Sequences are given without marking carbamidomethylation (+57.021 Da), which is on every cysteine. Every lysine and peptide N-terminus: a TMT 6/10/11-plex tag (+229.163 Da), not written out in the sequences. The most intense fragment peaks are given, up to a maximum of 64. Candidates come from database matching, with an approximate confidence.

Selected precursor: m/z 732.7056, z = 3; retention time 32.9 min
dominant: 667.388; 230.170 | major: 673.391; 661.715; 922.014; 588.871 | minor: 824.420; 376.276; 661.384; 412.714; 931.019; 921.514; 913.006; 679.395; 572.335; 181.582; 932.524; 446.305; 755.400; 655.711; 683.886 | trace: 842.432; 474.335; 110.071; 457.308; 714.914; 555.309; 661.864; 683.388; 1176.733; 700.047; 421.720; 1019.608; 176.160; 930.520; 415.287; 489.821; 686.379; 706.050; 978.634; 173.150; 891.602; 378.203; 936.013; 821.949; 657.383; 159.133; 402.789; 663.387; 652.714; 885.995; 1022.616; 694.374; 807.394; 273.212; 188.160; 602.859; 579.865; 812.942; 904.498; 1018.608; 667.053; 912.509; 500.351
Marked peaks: 376.276: y1 +K | 402.789: y3^2 +AK | 891.602: y4 +S | 446.305: y4^2 | 978.634: y5 +S | 489.821: y5^2 | 457.308: b2 +AR | 572.335: b3 +D | 686.379: b5 +GG | 579.865: y7-H3PO4^2 | 555.309: b3-NH3 | 755.400: b6-H3PO4 | 378.203: b6-H3PO4^2 | 842.432: b7-H3PO4 | 421.720: b7-H3PO4^2 | 273.212: a1 | 700.047: prec-H3PO4^3 | 230.170: intact tag
Suggested sequence: ARDGGS(ph)SPT(ph)SSAKK
Confidence in the match: 45%
Other contenders: ARDGGS(ph)S(ph)PTSSAKK (35%); ARDGGSS(ph)PT(ph)SSAKK (15%)
Too few site-determining ions to place the modification firmly.
Protein: Probable ATP-dependent 6-phosphofructokinase (PF3D7_0915400, Q8I2Z8)
Species: Plasmodium falciparum

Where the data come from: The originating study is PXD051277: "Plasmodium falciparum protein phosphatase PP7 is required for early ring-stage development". Sample organism: Plasmodium falciparum 3D7. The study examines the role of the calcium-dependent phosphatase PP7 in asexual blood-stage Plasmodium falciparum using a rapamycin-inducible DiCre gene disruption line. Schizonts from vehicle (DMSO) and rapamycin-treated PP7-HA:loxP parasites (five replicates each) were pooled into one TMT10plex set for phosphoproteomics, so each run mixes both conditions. The sample: strain: 3D7 DiCre PP7-HA:loxP; material: schizonts (saponin-lysed parasite pellet); medium: RPMI 1640 with Albumax II in human erythrocytes; extract: SMOAC phosphopeptide enrichment, basic reversed-phase fractionation; tmt channels: vehicle (DMSO) vs rapamycin-induced PP7 disruption, 5 each; fraction: fraction 4. Protein digestion was performed with trypsin. For these measurements the instrument was Orbitrap Eclipse and fragmentation was done by HCD.